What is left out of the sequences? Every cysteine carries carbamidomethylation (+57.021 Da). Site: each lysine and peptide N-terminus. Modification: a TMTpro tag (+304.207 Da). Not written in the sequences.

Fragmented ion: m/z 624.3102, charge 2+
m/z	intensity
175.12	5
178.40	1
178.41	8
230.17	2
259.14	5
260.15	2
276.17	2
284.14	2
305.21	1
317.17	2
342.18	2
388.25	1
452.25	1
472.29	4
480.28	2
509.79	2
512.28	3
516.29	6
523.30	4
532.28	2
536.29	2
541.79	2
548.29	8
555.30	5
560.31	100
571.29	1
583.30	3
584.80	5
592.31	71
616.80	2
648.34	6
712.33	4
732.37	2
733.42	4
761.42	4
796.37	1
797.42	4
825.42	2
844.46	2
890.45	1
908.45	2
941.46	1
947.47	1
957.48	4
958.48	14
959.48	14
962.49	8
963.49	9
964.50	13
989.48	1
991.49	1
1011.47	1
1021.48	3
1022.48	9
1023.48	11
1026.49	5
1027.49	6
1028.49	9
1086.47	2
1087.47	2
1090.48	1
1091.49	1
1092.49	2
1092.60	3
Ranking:
- M[Oxidation]MEIM[Oxidation]TR (probable, 90%)
Formula: C44[13C]7H91N11[15N]2O16S3; Monoisotopic mass: 1246.6044 Da; Intensity explained: 30%; Bonds covered: 5 of 6; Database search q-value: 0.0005; From protein: Small ribosomal subunit protein eS1 (RPS3A, P61247); Observed mass: 1246.606 Da
Explained peaks:
- 175.12: y1
- 276.17: y2
- 536.29: y4
- 796.37: y6
- 452.25: b1
- 712.33: b3
- 825.42: b4
- 259.14: y2-NH3
- 472.29: y4-CH4SO
- 732.37: y6-CH4SO
- 648.34: b3-CH4SO
- 761.42: b4-CH4SO
- 908.45: b5-CH4SO
- 555.30: a2
- 797.42: a4
- 592.31: p-CH4SO 2+
- 305.21: intact tag

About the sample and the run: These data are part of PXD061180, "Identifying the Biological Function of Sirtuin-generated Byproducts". The sample was sourced from Homo sapiens. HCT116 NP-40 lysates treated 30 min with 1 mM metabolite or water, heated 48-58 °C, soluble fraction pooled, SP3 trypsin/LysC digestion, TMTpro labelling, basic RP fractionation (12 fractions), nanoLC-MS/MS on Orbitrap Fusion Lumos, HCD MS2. Conditions of this sample: strain: HCT116; material: cell lysate; extract: soluble fraction after 48-58 °C heat gradient; multiplexed treatments: water control, O-acetyl-ADP-ribose, ADP-ribose, nicotinamide, NAD, AMP (1 mM each). Protease for the digest: trypsin. How were the spectra acquired? On Orbitrap Fusion Lumos, using HCD.